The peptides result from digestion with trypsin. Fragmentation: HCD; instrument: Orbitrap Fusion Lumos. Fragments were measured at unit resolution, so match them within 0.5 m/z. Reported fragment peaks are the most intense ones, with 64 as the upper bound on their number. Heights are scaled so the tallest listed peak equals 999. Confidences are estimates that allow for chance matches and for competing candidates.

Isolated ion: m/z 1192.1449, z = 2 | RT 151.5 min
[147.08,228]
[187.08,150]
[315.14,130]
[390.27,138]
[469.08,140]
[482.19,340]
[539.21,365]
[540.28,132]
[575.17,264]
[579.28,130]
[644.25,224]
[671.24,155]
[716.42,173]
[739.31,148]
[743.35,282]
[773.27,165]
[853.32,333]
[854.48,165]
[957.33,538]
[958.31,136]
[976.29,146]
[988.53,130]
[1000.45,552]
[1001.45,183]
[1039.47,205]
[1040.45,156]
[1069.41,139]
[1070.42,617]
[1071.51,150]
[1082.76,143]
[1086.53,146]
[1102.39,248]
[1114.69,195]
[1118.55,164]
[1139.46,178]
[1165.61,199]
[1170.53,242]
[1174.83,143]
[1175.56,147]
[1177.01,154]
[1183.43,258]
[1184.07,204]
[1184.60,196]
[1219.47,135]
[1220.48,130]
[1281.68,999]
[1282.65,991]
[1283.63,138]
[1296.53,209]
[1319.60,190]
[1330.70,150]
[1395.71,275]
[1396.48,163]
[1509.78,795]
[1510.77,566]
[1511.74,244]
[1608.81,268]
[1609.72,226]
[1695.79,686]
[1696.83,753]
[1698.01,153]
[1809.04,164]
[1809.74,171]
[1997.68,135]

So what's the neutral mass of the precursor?
2382.275 Da, the result of (m/z minus 1.00728) times 2.

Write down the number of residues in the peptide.
The peptide is 22 residues long.

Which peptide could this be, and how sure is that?
  LFENALSVNNPALFNSLGPPLR	0.99

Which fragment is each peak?
b3 (390.27) | y4 (482.19) | y5 (539.21) | y5 13C (540.28) | b5 (575.17) | b6-NH3 (671.24) | y7 (739.31) | y8 (853.32) | y8 13C (854.48) | b9 or y19-H2O^2 (988.53) | y9 (1000.45) | y9 13C (1001.45) | b10 (1102.39) | prec-NH3^2 (1184.07) | y11 (1184.60) | y12 (1281.68) | y12 13C (1282.65) | y13 (1395.71) | y14 (1509.78) | y14 13C (1510.77) | y15 (1608.81) | y15 13C (1609.72) | y16 (1695.79) | y16 13C (1696.83) | y17 (1809.04)